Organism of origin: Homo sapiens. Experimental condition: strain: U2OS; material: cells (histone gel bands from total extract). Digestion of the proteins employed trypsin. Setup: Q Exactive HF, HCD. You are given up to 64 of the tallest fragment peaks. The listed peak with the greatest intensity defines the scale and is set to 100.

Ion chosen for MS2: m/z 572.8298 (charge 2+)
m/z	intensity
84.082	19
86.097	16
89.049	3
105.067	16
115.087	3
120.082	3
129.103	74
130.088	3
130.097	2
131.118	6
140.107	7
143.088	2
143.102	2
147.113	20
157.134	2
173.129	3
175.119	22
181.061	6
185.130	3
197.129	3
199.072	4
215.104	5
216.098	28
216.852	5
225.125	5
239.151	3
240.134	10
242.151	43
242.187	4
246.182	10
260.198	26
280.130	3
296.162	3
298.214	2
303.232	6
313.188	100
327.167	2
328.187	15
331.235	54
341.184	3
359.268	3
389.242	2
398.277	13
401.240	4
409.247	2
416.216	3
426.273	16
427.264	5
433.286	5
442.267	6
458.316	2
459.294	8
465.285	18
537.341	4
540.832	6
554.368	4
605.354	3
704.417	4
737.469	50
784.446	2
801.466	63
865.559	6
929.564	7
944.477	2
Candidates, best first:
1. SQKPVM[Oxidation]VK[Propionyl]R	good
Modified residues: oxidation on M6 and propionylation on K8
Molecular formula: C49H89N15O14S
Theoretical neutral mass: 1143.6434 Da
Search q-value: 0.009
Protein match: Large ribosomal subunit protein eL28 (RPL28, P46779)
Organism: Homo sapiens
Observed mass: 1143.645 Da
Identified fragments:
  84.082 imm. K-NH3
  175.119 y1
  199.072 b2-NH3
  216.098 b2
  327.167 b3-NH3
  401.240 y6 2+
  433.286 y7-CH4SO 2+
  458.316 y3
  465.285 y7 2+
  540.832 precursor-CH4SO 2+
  605.354 y4
  704.417 y5
  737.469 y6-CH4SO
  784.446 y6-NH3
  801.466 y6
  929.564 y7